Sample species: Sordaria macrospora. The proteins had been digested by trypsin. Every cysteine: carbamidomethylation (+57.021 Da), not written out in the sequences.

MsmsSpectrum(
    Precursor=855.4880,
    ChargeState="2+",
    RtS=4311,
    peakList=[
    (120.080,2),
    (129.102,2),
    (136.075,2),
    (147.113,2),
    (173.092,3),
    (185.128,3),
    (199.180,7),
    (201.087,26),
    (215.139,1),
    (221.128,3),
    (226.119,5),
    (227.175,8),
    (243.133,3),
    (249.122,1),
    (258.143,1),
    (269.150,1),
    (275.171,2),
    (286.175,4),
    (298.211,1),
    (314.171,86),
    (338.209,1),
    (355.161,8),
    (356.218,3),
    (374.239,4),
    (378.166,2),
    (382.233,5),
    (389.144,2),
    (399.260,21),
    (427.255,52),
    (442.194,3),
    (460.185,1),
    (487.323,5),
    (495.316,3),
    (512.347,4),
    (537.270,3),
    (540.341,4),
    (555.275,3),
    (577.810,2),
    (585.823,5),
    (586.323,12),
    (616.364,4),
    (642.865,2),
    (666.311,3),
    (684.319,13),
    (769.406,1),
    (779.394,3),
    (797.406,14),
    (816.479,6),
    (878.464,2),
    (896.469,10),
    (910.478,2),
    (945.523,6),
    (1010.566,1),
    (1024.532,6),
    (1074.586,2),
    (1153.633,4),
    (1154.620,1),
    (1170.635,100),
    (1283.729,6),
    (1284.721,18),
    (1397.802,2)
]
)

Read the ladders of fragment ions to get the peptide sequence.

The precursor at m/z 855.4880 with charge 2+ has a neutral mass of 1708.961 Da.

With water plus a proton (19.018) as the starting point, the y ladder from the C-terminus reads:
y1 147.113: +128.095 = K
y2 275.171: +128.058 = Q
y3 374.239: +99.068 = V
y4 487.323: +113.084 = L/I
y5 616.364: +129.041 = E
y7 816.479: +200.115 = a gap that could be L/I + S, or T + V
y8 945.523: +129.044 = E
y10 1170.635: +225.112 = a gap that could be P + Q
y11 1283.729: +113.094 = L/I
How far from the last y ion to MH+? 426.24 = a gap, left open

The b-ion series, read from the N-terminus, with a start of 1.007 (one proton):
b2 201.087: +200.080 = a gap that could be A + E
b3 314.171: +113.084 = L/I
b4 427.255: +113.084 = L/I
b5 540.341: +113.086 = L/I

These steps get as far as {200.080}LLL{225.112}E{200.115}ELVQK, leaving the gaps open. Any L could be I.

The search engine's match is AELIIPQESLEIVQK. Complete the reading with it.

AE accounts for the 200.080 gap (calc. 200.080).
PQ accounts for the 225.112 gap (calc. 225.111).
SL accounts for the 200.115 gap (calc. 200.116).
The whole peptide comes to 1708.961 Da, against 1708.961 measured.

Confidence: 99%
Interpreted peaks:
129.10: y1-H2O+
147.11: y1+
173.09: a2+
199.18: internal LI-CO
201.09: b2+
215.14: internal EL-CO
226.12: internal PQ
227.18: internal LI
243.13: internal EL
258.14: y2-NH3+
275.17: y2+
286.18: a3+
314.17: b3+
338.21: internal ELI-H2O
355.16: internal PQE
356.22: internal ELI
374.24: y3+
399.26: a4+
427.26: b4+
442.19: internal PQES
487.32: y4+
512.35: a5+
540.34: b5+
555.28: internal PQESL
585.82: y10++
616.36: y5+
684.32: internal PQESLE
816.48: y7+
945.52: y8+
1170.64: y10+
1283.73: y11+